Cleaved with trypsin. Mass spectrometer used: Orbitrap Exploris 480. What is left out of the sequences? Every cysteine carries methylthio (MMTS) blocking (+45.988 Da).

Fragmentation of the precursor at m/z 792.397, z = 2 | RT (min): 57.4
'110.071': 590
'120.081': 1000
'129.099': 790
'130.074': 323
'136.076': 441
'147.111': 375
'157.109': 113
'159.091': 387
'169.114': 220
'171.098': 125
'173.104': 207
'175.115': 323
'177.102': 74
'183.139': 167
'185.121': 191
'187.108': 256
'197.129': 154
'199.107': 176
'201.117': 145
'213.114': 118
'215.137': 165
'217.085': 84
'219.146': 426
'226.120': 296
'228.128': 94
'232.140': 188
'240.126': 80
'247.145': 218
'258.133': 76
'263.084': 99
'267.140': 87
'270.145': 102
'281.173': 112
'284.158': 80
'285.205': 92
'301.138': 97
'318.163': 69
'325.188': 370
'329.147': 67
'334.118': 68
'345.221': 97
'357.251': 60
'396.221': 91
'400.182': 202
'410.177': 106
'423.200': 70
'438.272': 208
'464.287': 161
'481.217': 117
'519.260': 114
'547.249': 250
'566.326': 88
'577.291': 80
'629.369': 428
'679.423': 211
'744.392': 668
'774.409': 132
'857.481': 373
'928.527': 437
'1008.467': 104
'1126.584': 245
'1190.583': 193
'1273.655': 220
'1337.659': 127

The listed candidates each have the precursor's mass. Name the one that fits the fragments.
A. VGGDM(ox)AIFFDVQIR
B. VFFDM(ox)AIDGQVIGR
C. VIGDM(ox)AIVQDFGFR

Chosen: B (VFFDM(ox)AIDGQVIGR).

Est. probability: 0.99
Explained peaks:
232.140,y2 +GR
345.221,y3 +I
629.369,y6 +GQV
744.392,y7 +D
857.481,y8 +I
928.527,y9 +A
1190.583,y11 +DM(ox)
1337.659,y12 +F
247.145,b2 +VF
157.109,y1-H2O
1126.584,y11-CH4SO
1273.655,y12-CH4SO
219.146,a2
400.182,DGQV internal
120.081,immonium F